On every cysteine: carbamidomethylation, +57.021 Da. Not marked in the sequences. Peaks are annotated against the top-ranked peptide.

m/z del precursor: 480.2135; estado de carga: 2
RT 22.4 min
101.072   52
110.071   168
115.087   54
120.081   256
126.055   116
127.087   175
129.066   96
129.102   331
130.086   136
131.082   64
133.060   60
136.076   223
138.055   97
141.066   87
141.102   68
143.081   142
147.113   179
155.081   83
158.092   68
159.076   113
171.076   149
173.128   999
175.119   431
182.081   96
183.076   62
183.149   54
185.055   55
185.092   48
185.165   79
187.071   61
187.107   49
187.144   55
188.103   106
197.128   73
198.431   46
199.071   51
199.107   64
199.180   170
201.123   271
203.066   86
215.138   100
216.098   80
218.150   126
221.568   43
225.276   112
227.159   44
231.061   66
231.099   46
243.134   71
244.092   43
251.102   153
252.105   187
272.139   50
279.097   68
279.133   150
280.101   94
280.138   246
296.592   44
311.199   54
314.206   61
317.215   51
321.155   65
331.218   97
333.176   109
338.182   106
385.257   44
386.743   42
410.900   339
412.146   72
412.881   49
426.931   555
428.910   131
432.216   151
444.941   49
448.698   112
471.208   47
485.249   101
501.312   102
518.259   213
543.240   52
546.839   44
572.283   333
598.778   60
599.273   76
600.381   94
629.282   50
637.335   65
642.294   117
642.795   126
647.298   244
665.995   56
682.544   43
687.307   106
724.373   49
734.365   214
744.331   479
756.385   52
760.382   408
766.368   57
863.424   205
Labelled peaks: imm. F at 120.08, imm. Y at 136.08, y1-NH3 at 158.09, y1 at 175.12, a2 at 188.10, b2-NH3 at 199.07, b2 at 216.10, y2-NH3 at 321.16, y2 at 338.18, p-H2O^2 at 471.21, y3 at 485.25, y4 at 572.28, y5 at 687.31, y6 at 744.33
Proposed peptides:
* NTGDSFYR [99%]
Formula: C41H58N12O15; Monoisotopic mass: 958.4145 Da; Bonds covered: 6 of 7; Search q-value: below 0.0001

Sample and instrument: Sample conditions: organism: Arabidopsis thaliana; strain: Col-0; material: purified chloroplasts from rosette leaves; time: about 9 weeks after sowing; medium: potting mix, short day (10 h light); extract: PreOmics iST lysis, S-trap tryptic digest. Digest: trypsin. Instrument used: Q Exactive HF. Fragmentation used: HCD.